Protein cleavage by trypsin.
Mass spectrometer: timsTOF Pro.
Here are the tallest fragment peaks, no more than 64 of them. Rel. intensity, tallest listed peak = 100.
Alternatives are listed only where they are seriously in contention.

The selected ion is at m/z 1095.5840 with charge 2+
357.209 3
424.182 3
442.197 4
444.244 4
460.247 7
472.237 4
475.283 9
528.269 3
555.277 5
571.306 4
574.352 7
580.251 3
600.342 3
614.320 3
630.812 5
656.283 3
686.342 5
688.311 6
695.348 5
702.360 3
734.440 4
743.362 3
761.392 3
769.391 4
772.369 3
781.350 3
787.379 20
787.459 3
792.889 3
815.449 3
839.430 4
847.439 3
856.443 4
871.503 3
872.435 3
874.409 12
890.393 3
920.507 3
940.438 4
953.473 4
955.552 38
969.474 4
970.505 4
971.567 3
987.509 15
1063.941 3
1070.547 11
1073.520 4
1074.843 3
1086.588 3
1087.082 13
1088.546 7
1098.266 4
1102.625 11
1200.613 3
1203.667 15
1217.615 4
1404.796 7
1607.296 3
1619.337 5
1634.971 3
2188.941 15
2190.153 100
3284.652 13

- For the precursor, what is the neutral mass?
  The expression (m/z − 1.00728) × 2 evaluates to 2189.153 Da.

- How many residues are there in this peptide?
  Number of residues: 22.

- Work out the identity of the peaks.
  {"b4+": 357.209, "b5+": 444.244, "y5+": 475.283, "b6-H2O+": 555.277, "y6+": 574.352, "b7+": 688.311, "b8+": 787.379, "y8+": 787.459, "b9+": 874.409, "y10+": 955.552, "b10-H2O+": 969.474, "parent-H2O++": 1086.588, "parent-NH3++": 1087.082, "b11+": 1088.546, "y11+": 1102.625, "y12+": 1203.667, "b12-H2O+": 1217.615, "parent+": 2190.153}

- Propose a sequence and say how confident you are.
  GSVLSEDVSLTFPANVVLGSAK
Assignment confidence: 99%

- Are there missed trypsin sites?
  None were missed.